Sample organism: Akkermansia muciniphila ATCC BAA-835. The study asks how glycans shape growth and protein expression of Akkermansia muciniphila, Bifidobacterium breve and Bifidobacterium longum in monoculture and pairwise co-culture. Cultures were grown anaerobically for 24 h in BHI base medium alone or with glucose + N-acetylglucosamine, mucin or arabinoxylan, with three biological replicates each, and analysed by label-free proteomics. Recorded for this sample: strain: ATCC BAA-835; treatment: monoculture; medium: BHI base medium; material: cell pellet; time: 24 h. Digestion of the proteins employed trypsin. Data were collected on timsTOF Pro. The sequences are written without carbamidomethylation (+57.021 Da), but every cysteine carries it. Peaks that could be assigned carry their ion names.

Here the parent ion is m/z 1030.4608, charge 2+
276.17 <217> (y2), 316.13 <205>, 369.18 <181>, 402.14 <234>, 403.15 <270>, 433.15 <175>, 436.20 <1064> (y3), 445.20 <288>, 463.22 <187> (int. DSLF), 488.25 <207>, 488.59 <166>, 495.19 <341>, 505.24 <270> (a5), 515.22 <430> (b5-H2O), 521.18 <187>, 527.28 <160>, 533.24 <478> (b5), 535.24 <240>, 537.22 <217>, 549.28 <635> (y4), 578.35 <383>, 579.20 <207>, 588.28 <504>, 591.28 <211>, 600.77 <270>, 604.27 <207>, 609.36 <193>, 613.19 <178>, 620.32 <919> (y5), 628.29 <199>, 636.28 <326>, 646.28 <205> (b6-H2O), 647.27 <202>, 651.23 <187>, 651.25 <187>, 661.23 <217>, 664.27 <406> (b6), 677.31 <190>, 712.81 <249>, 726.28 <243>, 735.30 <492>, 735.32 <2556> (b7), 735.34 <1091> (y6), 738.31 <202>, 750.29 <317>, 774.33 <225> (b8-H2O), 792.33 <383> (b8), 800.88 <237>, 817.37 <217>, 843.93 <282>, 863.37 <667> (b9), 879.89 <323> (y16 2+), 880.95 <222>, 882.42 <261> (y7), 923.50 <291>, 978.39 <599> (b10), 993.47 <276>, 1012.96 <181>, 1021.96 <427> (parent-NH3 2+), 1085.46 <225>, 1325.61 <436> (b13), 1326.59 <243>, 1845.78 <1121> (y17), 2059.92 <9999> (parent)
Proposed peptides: {"TLSCAMAGADSLFDAICTR": "confident"}
PTMs: only the fixed ones | Chemical formula: C84H138N24O30S3 | Calculated mass: 2058.9173 Da | Error: -5.0 ppm | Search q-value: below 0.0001 | Protein match: NADH dehydrogenase (Ubiquinone) 24 kDa subunit (Amuc_1613, B2ULY9) | Location: 111-129